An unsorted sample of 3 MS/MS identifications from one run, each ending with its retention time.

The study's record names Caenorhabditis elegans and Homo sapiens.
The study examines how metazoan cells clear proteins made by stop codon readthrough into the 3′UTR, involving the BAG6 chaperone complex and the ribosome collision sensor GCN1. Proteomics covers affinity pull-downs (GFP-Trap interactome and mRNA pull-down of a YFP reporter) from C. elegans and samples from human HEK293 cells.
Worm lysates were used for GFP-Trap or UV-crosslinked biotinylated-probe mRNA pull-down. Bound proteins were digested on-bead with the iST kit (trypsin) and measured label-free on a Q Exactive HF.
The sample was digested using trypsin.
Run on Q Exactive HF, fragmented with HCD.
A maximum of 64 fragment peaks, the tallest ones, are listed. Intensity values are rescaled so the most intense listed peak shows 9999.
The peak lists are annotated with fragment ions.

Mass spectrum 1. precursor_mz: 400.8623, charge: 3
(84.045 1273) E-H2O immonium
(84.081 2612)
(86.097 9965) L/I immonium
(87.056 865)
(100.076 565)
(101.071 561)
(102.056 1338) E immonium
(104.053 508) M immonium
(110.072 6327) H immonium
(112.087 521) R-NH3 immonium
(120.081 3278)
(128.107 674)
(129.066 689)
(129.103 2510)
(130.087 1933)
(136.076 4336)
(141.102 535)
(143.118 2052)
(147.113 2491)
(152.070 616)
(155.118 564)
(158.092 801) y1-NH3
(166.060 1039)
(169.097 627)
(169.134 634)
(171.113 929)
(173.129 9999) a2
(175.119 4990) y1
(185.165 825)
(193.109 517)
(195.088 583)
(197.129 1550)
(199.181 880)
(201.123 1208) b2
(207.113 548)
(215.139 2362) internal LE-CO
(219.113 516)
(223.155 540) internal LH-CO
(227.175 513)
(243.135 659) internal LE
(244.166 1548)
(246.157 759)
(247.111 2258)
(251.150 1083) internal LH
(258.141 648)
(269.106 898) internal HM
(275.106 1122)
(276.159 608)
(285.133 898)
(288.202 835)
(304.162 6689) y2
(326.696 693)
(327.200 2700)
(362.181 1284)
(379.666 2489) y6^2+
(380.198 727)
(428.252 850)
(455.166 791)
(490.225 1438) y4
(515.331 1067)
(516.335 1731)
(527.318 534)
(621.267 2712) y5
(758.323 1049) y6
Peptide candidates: {"SLELHMADER": 0.99}
Elution time: 60.3 minutes

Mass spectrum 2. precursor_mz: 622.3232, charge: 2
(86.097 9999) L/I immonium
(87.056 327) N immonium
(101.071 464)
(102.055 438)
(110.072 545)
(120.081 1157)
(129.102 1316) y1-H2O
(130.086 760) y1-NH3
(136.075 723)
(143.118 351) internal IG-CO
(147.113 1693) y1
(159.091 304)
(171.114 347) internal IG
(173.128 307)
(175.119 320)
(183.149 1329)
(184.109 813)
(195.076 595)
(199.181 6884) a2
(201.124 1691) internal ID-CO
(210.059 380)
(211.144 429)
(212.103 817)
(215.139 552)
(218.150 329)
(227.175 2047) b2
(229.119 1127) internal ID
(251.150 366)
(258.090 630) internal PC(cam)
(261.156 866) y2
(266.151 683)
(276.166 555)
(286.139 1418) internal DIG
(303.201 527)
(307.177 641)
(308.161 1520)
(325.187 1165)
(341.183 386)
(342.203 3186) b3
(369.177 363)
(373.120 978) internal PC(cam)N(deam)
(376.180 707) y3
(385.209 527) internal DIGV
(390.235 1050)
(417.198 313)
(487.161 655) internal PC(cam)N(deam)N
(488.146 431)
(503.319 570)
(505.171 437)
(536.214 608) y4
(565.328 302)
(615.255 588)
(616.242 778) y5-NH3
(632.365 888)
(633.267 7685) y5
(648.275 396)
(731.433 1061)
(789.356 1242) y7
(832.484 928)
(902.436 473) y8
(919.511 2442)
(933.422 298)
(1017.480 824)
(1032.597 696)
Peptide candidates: {"LIDIGVPC(cam)N(deam)NK": 0.85, "LIDIGVPC(cam)NN(deam)K": 0.15}
Localization is not certain.
Elution time: 95.8 minutes

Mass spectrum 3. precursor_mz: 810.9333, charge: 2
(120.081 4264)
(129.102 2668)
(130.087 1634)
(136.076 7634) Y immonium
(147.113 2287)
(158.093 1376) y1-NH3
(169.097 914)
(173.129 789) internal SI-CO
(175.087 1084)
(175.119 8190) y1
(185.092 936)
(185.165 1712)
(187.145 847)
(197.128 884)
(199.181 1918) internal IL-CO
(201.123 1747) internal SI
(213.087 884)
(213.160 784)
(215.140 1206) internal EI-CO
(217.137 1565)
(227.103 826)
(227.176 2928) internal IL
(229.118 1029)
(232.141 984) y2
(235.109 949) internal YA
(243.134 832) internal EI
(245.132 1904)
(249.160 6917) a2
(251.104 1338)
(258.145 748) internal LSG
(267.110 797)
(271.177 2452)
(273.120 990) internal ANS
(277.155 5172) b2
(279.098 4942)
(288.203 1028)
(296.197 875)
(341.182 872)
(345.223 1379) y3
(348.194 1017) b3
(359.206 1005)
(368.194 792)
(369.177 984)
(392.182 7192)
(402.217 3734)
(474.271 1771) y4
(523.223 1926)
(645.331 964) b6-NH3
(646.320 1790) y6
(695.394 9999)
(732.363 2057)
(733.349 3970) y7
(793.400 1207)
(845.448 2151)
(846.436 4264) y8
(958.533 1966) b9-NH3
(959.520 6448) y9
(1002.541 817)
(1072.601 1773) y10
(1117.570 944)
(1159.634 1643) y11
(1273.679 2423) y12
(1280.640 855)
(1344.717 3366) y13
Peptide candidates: {"LYANSILLSGN(deam)EIGR": 0.98}
Elution time: 130.2 minutes